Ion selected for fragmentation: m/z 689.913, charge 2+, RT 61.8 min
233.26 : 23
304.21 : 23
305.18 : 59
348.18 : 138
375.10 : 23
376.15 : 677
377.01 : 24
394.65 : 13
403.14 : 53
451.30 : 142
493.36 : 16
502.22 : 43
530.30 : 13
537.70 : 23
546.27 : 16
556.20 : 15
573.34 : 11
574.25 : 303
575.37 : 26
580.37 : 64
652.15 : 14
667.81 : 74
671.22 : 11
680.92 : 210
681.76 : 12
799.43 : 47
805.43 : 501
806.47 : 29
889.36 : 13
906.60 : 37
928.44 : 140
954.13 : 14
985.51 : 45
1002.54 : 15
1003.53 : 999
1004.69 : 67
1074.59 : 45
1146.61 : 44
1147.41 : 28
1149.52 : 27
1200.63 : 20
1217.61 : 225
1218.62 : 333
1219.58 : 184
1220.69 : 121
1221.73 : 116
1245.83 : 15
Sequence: [+304.2071]-APTPQEK[+304.2071] (confident)
Chemical formula: C49[13C]14H105N11[15N]4O18
Explained intensity: 70%
Protein match: General transcription factor IIF subunit 1 (Gtf2f1, Q3THK3)
Precursor neutral mass: 1377.811 Da
Order taken from the database: P4-Q5
Assignments: 348.18 = a1; 376.15 = b1; 377.01 = b1 isotope; 403.14 = y4++; 451.30 = y1; 502.22 = y6++; 574.25 = b3; 575.37 = b3 isotope; 580.37 = y2; 680.92 = prec-H2O++; 799.43 = b5; 805.43 = y4; 806.47 = y4 isotope; 906.60 = y5; 928.44 = b6; 985.51 = y6-H2O; 1003.53 = y6; 1004.69 = y6 isotope

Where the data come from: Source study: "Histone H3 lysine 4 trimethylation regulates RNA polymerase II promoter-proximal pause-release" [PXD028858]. Species sampled: Mus musculus. The digestion used trypsin. Which instrument and fragmentation? Orbitrap Fusion Lumos and CID. MS2 resolution: low (0.5 m/z tolerance).